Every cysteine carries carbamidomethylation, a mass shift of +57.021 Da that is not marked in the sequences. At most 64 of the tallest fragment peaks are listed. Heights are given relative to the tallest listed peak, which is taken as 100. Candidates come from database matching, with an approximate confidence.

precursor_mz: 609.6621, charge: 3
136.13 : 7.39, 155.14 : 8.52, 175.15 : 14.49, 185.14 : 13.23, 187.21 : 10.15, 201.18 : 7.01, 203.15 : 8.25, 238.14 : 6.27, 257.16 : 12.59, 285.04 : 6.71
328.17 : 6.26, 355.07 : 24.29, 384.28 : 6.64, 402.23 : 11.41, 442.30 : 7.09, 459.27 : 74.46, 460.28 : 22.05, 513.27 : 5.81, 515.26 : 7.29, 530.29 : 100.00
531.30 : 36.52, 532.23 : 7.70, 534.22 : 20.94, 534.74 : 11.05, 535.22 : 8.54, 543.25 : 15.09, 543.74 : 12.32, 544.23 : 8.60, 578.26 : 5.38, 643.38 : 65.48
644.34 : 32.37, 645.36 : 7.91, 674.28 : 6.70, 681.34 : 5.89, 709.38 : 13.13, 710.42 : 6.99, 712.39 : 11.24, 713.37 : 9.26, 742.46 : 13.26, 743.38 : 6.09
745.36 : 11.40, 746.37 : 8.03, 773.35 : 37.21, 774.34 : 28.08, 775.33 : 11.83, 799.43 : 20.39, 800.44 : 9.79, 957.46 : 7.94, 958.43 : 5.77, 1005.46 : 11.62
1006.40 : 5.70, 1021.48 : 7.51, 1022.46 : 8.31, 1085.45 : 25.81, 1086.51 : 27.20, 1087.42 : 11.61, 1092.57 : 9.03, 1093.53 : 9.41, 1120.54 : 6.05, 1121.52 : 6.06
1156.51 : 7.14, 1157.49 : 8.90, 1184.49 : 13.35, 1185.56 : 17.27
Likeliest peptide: VMM[Oxidation]RPAAPGTGVIAGGAVR
Estimated probability: 0.55
Lower-ranked matches: VM[Oxidation]MRPAAPGTGVIAGGAVR 0.40
Identified fragments for the first candidate: 530.29: y6+; 459.27: y5+; 643.38: y7+; 773.35: b7+; 531.30: y6+ iso1; 644.34: y7+ iso1; 1085.45: b11+; 460.28: y5+ iso1; 534.22: b4+; 799.43: y9+; 543.25: b11++; 175.15: y1+; 1184.49: b12+; 742.46: y8+; 257.16: y2-NH3+; 402.23: y4+; 745.36: a7+; 534.74: b11-NH3++ or b11-H2O++; 800.44: y9+ iso1; 203.15: a2+; 957.46: y11+; 674.28: a6+; 384.28: y4-H2O+; 328.17: y3-NH3+; 743.38: y8+ iso1; 513.27: y6-NH3+; 958.43: y11+ iso1

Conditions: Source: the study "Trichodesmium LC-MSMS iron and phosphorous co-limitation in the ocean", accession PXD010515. This sample is of Trichodesmium erythraeum IMS101 origin. Recorded for this sample: strain: IMS101. Protein digestion was performed with trypsin. MS used: Orbitrap Fusion. The fragment scans are low resolution (about ±0.5 m/z).